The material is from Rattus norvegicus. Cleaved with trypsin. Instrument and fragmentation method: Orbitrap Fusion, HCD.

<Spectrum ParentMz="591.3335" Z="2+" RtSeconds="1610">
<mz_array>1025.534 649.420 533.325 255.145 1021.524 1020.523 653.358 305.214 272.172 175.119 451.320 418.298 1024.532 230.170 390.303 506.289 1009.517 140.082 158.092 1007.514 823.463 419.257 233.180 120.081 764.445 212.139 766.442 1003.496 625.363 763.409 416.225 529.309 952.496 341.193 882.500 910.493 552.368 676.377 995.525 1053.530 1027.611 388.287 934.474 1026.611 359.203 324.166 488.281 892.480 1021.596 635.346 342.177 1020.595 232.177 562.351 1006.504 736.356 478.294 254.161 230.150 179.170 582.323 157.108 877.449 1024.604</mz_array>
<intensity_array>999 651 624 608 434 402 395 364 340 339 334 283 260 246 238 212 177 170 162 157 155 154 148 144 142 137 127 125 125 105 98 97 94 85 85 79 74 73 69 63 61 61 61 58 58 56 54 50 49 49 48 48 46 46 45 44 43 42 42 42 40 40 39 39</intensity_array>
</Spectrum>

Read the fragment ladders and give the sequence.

A precursor at m/z 591.3335 with charge 2+ means a neutral mass of 1180.652 Da.

For the y series, read from the C-terminus and start from water plus a proton (19.018):
y1 175.119: +156.101 = R
y2 272.172: +97.053 = P
y3 359.203: +87.031 = S
y4 416.225: +57.022 = G
y5 529.309: +113.084 = L/I
y6 676.377: +147.068 = F
y7 763.409: +87.032 = S
Mass difference, last y ion to MH+: 418.25 = N with the terminal +304.21

b series from the N-terminal end, starting value H+ (1.007):
b1 419.257: +418.250 = N with the terminal +304.21
b2 506.289: +87.032 = S
b3 653.358: +147.069 = F
b4 766.442: +113.084 = L/I
b5 823.463: +57.021 = G
b6 910.493: +87.030 = S
Whole peptide (MH+, less water) minus the last b ion: 253.16 = a gap, perhaps P + R

The matched peptide reads [+304.2071]-NSFLGSPR and has a calculated mass of 1180.653 Da. The ladders do not distinguish L from I.

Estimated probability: 99%
Ion assignments: imm. F at 120.081, y1-18 at 157.108, y1-17 at 158.092, y1 at 175.119, y2-18 at 254.161, y2-17 at 255.145, y2 at 272.172, whole tag at 305.214, y3-18 at 341.193, y3-17 at 342.177, y3 at 359.203, y4 at 416.225, b1 at 419.257, a2 at 478.294, b2-18 at 488.281, b2 at 506.289, y5 at 529.309, precursor-18^2 at 582.323, a3 at 625.363, b3-18 at 635.346, b3 at 653.358, y6 at 676.377, y7 at 763.409, b4 at 766.442, b5 at 823.463, a6 at 882.500, b6-18 at 892.480, b6 at 910.493